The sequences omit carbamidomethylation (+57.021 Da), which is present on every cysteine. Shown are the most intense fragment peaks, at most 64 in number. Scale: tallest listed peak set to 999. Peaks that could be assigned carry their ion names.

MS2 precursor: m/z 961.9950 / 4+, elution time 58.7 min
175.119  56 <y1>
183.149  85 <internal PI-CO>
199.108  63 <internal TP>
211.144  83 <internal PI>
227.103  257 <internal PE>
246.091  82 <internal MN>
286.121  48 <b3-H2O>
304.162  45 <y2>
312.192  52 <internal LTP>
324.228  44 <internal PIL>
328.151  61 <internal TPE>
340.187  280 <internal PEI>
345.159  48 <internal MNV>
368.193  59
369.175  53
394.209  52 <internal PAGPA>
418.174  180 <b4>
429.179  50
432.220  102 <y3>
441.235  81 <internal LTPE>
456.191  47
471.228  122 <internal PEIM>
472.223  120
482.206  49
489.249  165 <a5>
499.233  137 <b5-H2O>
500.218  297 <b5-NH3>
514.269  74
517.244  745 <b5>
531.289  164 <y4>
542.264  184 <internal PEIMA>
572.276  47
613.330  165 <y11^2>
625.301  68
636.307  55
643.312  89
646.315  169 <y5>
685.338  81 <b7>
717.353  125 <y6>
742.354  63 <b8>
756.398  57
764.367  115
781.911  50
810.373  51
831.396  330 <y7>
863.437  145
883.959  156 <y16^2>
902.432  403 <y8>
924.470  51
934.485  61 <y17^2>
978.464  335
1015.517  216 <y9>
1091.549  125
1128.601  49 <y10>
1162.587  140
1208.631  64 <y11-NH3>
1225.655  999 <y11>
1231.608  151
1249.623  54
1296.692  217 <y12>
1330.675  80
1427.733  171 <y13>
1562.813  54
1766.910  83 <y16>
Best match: ATMNVPAGPAGGQQVDLASVLTPEIMAPILANADVQER (prob. 99%)
Molecular formula: C165H274N46O55S2
Explained intensity: 76%
Source protein: Proteasomal ubiquitin receptor ADRM1 (ADRM1, Q16186)
Position in protein: 272-309
Protein's organism: Homo sapiens
Precursor neutral mass: 3843.951 Da
Order taken from the database: A1-N4, P6-A7, P9-L21, P23-I25

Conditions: Sampled organism(s): Homo sapiens. Tandem mass spectra were obtained by HCD.